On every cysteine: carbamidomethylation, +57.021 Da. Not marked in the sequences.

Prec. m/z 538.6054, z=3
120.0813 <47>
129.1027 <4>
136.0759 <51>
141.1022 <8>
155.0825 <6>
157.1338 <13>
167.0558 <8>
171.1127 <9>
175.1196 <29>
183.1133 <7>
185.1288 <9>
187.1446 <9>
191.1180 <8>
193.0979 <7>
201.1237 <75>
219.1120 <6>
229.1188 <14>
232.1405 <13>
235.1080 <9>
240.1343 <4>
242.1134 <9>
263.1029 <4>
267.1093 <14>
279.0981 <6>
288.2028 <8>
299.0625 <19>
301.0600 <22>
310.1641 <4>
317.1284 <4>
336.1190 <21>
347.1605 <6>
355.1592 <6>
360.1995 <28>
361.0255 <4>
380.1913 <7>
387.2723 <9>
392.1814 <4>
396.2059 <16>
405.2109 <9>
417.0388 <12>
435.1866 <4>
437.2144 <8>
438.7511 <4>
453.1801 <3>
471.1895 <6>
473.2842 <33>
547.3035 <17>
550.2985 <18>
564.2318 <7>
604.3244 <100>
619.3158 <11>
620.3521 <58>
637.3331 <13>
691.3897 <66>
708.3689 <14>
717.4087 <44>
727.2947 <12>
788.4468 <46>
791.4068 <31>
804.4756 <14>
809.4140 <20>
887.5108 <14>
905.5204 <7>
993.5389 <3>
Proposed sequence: DLYDGYVALGCVIR (near certain, 99%)
Calculated monoisotopic mass: 1612.7919 Da
Error: +1.5 ppm
Share of listed intensity explained: 42%
Organism: Paracoccus denitrificans
Annotation:
| m/z | ion |
|---|---|
| 175.1196 | y1 |
| 288.2028 | y2 |
| 387.2723 | y3 |
| 547.3035 | y4 |
| 604.3244 | y5 |
| 717.4087 | y6 |
| 788.4468 | y7 |
| 887.5108 | y8 |
| 229.1188 | b2 |
| 392.1814 | b3 |
| 564.2318 | b5 |
| 727.2947 | b6 |
| 201.1237 | a2 |
| 317.1284 | internal GCV |
| 336.1190 | internal YDG |
| 435.1866 | internal DGYV |
| 136.0759 | imm. Y |
Likely interfering peptide: HELGLSATLAFLQGR (3+, m/z 538.30): y2 232.1405, b2 267.1093, y3 360.1995, b3 380.1913, b4 437.2144, y4 473.2842, b5 550.2985, y5 620.3521, b6 637.3331, y6 691.3897, b7 708.3689, y7 804.4756, b8 809.4140, y8 905.5204, b10 993.5389

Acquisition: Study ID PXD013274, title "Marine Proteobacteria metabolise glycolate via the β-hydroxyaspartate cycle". The analysed material came from Paracoccus denitrificans PD1222. Recorded for this sample: strain: PD1222; material: cells; time: mid-exponential phase; extract: SDS lysate, tryptic peptides (SP3). The peptides result from digestion with trypsin. Data were collected on Q Exactive.